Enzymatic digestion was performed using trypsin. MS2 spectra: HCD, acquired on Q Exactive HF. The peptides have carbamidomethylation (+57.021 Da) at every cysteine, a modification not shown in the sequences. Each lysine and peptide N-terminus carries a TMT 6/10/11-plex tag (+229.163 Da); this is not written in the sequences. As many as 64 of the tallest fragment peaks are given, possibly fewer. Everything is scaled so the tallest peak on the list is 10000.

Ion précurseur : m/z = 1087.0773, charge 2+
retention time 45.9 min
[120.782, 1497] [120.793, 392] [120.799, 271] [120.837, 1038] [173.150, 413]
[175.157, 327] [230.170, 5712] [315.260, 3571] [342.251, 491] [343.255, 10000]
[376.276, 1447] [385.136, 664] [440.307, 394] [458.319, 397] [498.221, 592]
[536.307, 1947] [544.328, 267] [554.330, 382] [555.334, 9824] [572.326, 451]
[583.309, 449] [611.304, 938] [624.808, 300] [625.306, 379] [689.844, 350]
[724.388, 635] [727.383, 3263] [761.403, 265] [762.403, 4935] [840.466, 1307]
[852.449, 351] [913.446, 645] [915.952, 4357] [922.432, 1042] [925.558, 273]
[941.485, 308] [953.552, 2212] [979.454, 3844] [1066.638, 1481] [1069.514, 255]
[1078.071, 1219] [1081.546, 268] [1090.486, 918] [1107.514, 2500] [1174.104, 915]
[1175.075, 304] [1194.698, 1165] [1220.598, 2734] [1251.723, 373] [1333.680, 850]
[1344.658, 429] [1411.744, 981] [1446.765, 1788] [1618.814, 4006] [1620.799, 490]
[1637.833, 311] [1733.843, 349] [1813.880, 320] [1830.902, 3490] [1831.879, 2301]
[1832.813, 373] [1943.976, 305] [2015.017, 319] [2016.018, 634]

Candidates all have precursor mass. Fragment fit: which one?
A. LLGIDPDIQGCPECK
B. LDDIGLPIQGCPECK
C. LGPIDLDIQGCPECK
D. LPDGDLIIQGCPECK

Answer: D
Per candidate, the matched b and y ions number 16 for A, 16 for B, 16 for C and 24 for D.

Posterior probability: 0.99
Fragment matches: 376.276 y1, 536.307 y2, 762.403 y4, 922.432 y5, 979.454 y6, 1107.514 y7, 1220.598 y8, 1333.680 y9, 1446.765 y10, 1618.814 y12, 1733.843 y13, 1830.902 y14, 915.952 y14^2, 343.255 b1, 440.307 b2, 555.334 b3, 727.383 b5, 840.466 b6, 953.552 b7, 1066.638 b8, 1194.698 b9, 1251.723 b10, 1411.744 b11, 1637.833 b13, 1090.486 y7-NH3, 1813.880 y14-NH3, 315.260 a1, 925.558 a7, 1078.071 prec-H2O^2, 385.136 internal-PDGD, 498.221 internal-PDGDL, 611.304 internal-PDGDLI, 230.170 intact tag